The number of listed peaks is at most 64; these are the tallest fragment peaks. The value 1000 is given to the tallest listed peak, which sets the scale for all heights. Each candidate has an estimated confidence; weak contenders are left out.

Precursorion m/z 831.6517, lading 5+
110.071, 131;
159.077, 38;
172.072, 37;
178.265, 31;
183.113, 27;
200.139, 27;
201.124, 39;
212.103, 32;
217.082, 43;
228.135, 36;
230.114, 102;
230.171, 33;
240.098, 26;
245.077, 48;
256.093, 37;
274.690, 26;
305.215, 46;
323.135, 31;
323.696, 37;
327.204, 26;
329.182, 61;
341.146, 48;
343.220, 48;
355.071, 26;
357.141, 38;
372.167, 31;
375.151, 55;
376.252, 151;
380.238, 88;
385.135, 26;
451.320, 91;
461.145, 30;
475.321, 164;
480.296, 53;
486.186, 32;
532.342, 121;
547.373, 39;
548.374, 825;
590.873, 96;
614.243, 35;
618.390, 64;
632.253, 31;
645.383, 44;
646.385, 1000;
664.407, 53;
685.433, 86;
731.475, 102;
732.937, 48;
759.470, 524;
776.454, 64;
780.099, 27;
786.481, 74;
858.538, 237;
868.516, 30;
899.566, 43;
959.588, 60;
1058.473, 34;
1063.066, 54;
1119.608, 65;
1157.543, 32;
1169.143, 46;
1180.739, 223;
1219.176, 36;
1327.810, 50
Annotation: 451.320 (y1), 548.374 (y2), 274.690 (y2++), 685.433 (y3), 343.220 (y3++), 786.481 (y4), 899.566 (y5), 1180.739 (y8), 590.873 (y8++), 1327.810 (y9), 664.407 (y9++), 732.937 (y10++), 776.454 (y11++), 868.516 (y13++), 1063.066 (y16++), 1119.608 (y17++), 1169.143 (y18++), 376.252 (b1), 475.321 (b2), 532.342 (b3), 646.385 (b4), 759.470 (b5), 858.538 (b6), 959.588 (b7), 618.390 (a4), 731.475 (a5), 159.077 (int TG), 172.072 (int GN), 183.113 (int VT-H2O), 200.139 (int NI-CO), 201.124 (int VT), 212.103 (int QT-H2O), 217.082 (int TD), 228.135 (int NI), 230.114 (int QT), 245.077 (int DE), 327.204 (int NIV), 329.182 (int TQV), 372.167 (int SHF), 375.151 (int TGTD), 461.145 (int NC[+57.0215]DA), 110.071 (Imm-H), 305.215 (whole tag)
Interpretation: [+304.2071]-AVGNIVTGTDEQTQVVLNC[+57.0215]DALSHFPALLTHPK[+304.2071]
Estimated confidence: 99%
Not ruled out: nothing close
Calculated monoisotopic mass: 4153.2127 Da
Bonds covered: 20 of 32
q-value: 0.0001
Source protein: Importin subunit alpha-3 (Kpna4, O35343)
Protein's organism: Mus musculus

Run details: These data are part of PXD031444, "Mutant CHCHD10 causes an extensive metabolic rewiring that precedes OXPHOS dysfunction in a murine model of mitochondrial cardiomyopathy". Sample from Mus musculus. Experimental condition: material: heart. Protein cleavage by trypsin. Spectra were recorded on Orbitrap Fusion Lumos using HCD fragmentation.